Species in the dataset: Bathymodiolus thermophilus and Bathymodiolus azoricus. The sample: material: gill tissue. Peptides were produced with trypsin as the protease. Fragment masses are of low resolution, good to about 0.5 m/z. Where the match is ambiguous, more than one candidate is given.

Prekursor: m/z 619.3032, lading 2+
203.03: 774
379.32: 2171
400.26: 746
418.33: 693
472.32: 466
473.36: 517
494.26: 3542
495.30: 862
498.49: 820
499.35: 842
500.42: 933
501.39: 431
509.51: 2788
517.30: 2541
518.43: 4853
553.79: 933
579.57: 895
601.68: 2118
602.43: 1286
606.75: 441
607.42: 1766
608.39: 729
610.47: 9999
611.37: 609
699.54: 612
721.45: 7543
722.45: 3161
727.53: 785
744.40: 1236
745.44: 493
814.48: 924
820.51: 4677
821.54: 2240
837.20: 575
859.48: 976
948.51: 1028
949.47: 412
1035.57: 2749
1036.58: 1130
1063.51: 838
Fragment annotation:
precursor-H2O(2+) 610.47
y6 721.45
y9(2+) 518.43
y7 820.51
y4 494.26
y6 isotope 722.45
y9-H2O(2+) 509.51
y9 1035.57
b5 517.30
y7 isotope 821.54
y3 379.32
y5 607.42
b7 744.40
y9 isotope 1036.58
y8 948.51
b8 859.48
y10(2+) 553.79
y4 isotope 495.30
b5-H2O 499.35
b10 1063.51
b7-NH3 727.53
b2 203.03
b4-H2O 400.26
y5 isotope 608.39
b4 418.33
b7 isotope 745.44
y8 isotope 949.47
What it could be:
1. MASQVNIDGFR (99%)
Formula: C52H84N16O17S
Monoisotopic mass: 1236.5921 Da
Backbone bonds with an ion: 9 of 10
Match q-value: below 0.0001
Order taken from the database: G9-F10